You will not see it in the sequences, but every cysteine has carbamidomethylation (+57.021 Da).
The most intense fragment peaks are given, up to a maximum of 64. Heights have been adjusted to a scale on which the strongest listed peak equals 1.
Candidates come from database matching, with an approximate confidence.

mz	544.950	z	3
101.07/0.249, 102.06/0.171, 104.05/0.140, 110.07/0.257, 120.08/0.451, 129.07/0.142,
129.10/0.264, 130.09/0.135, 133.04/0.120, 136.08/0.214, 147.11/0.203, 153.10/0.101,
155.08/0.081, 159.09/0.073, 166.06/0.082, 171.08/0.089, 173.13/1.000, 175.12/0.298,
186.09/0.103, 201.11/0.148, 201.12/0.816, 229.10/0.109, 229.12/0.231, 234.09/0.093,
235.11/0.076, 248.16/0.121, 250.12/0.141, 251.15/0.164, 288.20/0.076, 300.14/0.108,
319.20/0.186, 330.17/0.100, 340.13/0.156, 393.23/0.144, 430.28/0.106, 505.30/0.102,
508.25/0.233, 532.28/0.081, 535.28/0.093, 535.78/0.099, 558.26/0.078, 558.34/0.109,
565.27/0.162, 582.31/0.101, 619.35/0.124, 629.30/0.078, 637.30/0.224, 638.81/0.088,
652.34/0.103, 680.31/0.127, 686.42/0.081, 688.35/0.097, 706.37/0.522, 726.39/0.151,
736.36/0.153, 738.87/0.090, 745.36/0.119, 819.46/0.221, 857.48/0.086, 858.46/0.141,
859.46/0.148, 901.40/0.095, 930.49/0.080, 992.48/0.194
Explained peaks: y1 +K (147.11) | y2 +T (248.16) | y3 +A (319.20) | y5 +SV (505.30) | y6 +N (619.35) | y7 +S (706.37) | y8 +L (819.46) | y13++ (652.34) | b2 +SL (201.12) | b3 +E (330.17) | b5 +PM (558.26) | b6 +A (629.30) | y1-H2O (129.10) | y1-NH3 (130.09) | y9-NH3 (930.49) | a2 (173.13) | int. PMA (300.14) | Q immonium (101.07) | E immonium (102.06) | M immonium (104.05)
Interpretation: SLEPMAGQLSNSVATK
Confidence in the match: 99%
Theoretical neutral mass: 1631.8189 Da
Bonds covered: 11 of 15
Order not fixed by the main ion series: S1-L2, P4-M5, G7-Q8, S12-V13

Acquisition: Sampled organism(s): Homo sapiens. Sample conditions: material: cell line; strain: TYKNU. Protease: trypsin. Which fragmentation method? HCD.